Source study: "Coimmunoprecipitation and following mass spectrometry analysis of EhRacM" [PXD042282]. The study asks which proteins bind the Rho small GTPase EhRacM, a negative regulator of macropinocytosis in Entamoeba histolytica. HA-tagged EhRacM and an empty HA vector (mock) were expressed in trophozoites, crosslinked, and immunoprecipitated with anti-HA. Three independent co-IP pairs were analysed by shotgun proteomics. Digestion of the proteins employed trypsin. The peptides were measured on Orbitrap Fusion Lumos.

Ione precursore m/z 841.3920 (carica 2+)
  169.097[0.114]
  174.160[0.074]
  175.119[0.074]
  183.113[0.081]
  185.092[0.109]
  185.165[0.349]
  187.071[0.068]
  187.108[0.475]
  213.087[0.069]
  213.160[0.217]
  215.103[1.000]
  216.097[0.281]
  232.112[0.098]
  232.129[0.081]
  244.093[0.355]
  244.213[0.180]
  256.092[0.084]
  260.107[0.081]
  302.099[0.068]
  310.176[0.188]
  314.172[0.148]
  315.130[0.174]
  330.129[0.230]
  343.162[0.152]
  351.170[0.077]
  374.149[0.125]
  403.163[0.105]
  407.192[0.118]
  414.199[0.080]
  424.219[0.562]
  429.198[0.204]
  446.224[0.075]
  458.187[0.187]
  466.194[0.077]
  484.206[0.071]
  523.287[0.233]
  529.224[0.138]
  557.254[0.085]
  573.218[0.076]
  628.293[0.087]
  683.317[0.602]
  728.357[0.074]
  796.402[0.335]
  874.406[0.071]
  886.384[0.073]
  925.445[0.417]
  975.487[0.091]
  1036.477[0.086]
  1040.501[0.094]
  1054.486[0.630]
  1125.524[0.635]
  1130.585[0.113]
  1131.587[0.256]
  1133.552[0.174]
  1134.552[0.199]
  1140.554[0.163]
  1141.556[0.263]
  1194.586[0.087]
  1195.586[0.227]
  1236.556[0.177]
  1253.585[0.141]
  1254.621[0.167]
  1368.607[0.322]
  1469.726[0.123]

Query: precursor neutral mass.
A neutral mass of 1680.769 Da follows from (m/z − 1.00728) × 2.

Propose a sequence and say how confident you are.
VDVDQAEEIC[Carbamidomethyl]VNYK
Est. probability: 99%

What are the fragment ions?
a2 at 187.108, b2 at 215.103, internal DQ-CO at 216.097, internal C[Carbamidomethyl]V-CO at 232.112, internal DQ at 244.093, internal C[Carbamidomethyl]V at 260.107, y2 at 310.176, b3 at 314.172, internal DQA at 315.130, internal DVD at 330.129, internal VDQ at 343.162, internal C[Carbamidomethyl]VN at 374.149, internal EIC[Carbamidomethyl] at 403.163, y3-NH3 at 407.192, internal VDQA at 414.199, y3 at 424.219, b4 at 429.198, internal DVDQ at 458.187, y4 at 523.287, b5 at 557.254, b6 at 628.293, y5 at 683.317, y6 at 796.402, b8 at 886.384, y7 at 925.445, y8-H2O at 1036.477, y8 at 1054.486, y9 at 1125.524, y10-NH3 at 1236.556, y10 at 1253.585, y11 at 1368.607

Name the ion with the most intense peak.
Assignment for m/z 215.103: b2, i.e. the first 2 residues (VD), charge 1+.

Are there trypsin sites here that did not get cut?
Missed sites: 0.

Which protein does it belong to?
Thioredoxin (EHI_004490, C4LYR0), residues 56 to 69.

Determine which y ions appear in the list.
y2, y3, y4, y5, y6, y7, y8, y9, y10 and y11.